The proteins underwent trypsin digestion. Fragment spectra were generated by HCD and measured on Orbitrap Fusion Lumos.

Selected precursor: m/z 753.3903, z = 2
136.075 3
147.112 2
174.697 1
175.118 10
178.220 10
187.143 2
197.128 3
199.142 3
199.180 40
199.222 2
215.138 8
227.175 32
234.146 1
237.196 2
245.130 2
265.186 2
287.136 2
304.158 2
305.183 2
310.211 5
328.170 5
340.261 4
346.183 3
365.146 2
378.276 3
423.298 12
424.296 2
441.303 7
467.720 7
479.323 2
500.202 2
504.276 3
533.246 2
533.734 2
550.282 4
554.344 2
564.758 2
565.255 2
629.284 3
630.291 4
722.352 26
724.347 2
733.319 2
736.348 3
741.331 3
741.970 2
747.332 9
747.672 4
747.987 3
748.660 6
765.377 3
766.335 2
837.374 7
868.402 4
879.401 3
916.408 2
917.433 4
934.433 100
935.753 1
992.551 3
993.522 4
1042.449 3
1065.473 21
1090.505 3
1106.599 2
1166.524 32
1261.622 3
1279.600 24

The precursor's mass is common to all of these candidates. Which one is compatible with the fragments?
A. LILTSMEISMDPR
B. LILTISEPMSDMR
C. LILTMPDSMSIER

(C)
Number of matched b and y ions: 8 for A, 8 for B and 14 for C.

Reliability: confident
Marked peaks: 175.12 = y1 | 304.16 = y2 | 504.28 = y4 | 722.35 = y6 | 837.37 = y7 | 934.43 = y8 | 467.72 = y8²⁺ | 1065.47 = y9 | 533.25 = y9²⁺ | 1166.52 = y10 | 1279.60 = y11 | 227.18 = b2 | 340.26 = b3 | 441.30 = b4 | 287.14 = y2-NH3 | 916.41 = y8-H2O | 423.30 = b4-H2O | 554.34 = b5-H2O | 199.18 = a2 | 187.14 = int. LT-CO | 197.13 = int. LT-H2O | 215.14 = int. LT